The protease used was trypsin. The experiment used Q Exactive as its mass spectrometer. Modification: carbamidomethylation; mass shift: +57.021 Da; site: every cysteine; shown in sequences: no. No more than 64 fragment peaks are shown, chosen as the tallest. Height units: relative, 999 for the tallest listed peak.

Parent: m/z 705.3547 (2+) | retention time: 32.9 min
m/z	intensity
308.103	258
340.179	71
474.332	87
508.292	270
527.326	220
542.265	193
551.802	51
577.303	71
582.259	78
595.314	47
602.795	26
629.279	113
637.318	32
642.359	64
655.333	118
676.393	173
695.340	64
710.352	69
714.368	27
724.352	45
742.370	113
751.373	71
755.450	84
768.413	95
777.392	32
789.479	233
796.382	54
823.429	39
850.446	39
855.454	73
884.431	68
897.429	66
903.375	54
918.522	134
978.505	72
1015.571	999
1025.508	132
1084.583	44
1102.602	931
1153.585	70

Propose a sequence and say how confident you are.
FCSPELSDIITK, 99%

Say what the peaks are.
474.332 y4; 676.393 y6; 789.479 y7; 918.522 y8; 1015.571 y9; 508.292 y9++; 1102.602 y10; 551.802 y10++; 308.103 b2; 1084.583 y10-H2O; 655.333 internal-PELSDI

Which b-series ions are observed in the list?
b2.

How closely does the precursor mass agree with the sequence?
Taking 705.3527 as the calculated m/z, the error equals +2.9 ppm.

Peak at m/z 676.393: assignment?
The identity of the m/z 676.393 peak is y6: the last 6 residues (SDIITK), charge 1+.

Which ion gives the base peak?
At m/z 1015.571 the ion is y9, which denotes the last 9 residues (PELSDIITK), charge 1+.